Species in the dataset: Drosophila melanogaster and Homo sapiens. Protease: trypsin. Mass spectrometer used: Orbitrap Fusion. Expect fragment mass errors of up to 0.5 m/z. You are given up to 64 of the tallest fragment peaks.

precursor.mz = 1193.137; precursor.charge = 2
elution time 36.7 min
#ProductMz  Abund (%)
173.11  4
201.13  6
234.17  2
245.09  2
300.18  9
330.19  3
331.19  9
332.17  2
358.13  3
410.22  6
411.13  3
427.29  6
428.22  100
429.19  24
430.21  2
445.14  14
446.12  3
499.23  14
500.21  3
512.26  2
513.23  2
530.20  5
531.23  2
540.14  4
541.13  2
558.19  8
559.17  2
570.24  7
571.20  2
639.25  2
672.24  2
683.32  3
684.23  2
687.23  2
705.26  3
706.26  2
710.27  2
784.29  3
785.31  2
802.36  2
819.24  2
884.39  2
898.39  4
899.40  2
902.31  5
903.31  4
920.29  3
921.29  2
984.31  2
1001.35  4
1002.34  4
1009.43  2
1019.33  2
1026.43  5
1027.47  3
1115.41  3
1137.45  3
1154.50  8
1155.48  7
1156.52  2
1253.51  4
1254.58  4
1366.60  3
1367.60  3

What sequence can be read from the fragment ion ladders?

The precursor has m/z 1193.137 and charge 2+, which gives a neutral mass of 2384.259 Da.

y ladder, read from the C-terminal end, beginning with water plus a proton (19.018):
y ion 331.19: +312.17 = a mass that would fit R + R
y ion 428.22: +97.03 = P
y ion 499.23: +71.01 = A
y ion 570.24: +71.01 = A
y ion 683.32: +113.08 = L/I
y ion 784.29: +100.97 = T
y ion 898.39: +114.10 = N
y ion 1026.43: +128.04 = K/Q
y ion 1154.50: +128.07 = K/Q
y ion 1253.51: +99.01 = V
y ion 1366.60: +113.09 = L/I
Taking the last y ion from MH+ leaves 1018.67 = a gap, not read here

b series (read from the N-terminus; start 1.007, a proton):
b2 201.13: +200.12 = maybe A + E, or L/I + S, or T + V; order not shown
b3 330.19: +129.06 = E
b4 445.14: +114.95 = D
b5 558.19: +113.05 = L/I
b6 705.26: +147.07 = F
b8 920.29: +215.03 = maybe K/Q + S, or N + T; order not shown

Between the cleavages of b 920.29 and y 1366.60, by the precursor mass: 99.38 = V

What the steps support is {200.12}EDLF{215.03}VLV(K/Q)(K/Q)NTLAAP{312.17}; they leave the rest open. Read L as L or I.

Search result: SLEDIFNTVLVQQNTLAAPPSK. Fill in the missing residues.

200.12: SL, 200.116 by calculation
215.03: NT, 215.091 by calculation
312.17: PSK, 312.180 by calculation
Peptide mass: 2384.259 Da (calculated).

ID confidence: 99%
Fragment ions: 173.11 [a2] | 201.13 [b2] | 330.19 [b3] | 331.19 [y3] | 410.22 [y4-H2O] | 428.22 [y4] | 429.19 [y4 isotope] | 445.14 [b4] | 446.12 [b4 isotope] | 499.23 [y5] | 500.21 [y5 isotope] | 530.20 [a5] | 540.14 [b5-H2O] | 558.19 [b5] | 559.17 [b5 isotope] | 570.24 [y6] | 571.20 [y6 isotope] | 683.32 [y7] | 687.23 [b6-H2O] | 705.26 [b6] | 784.29 [y8] | 802.36 [b7-NH3] | 898.39 [y9] | 899.40 [y9 isotope] | 902.31 [b8-H2O] | 920.29 [b8] | 1001.35 [b9-H2O] | 1002.34 [b9-NH3] | 1009.43 [y10-NH3] | 1026.43 [y10] | 1027.47 [y10 isotope] | 1115.41 [b10-NH3] | 1137.45 [y11-NH3] | 1154.50 [y11] | 1155.48 [y11 isotope] | 1253.51 [y12] | 1254.58 [y12 isotope] | 1366.60 [y13] | 1367.60 [y13 isotope]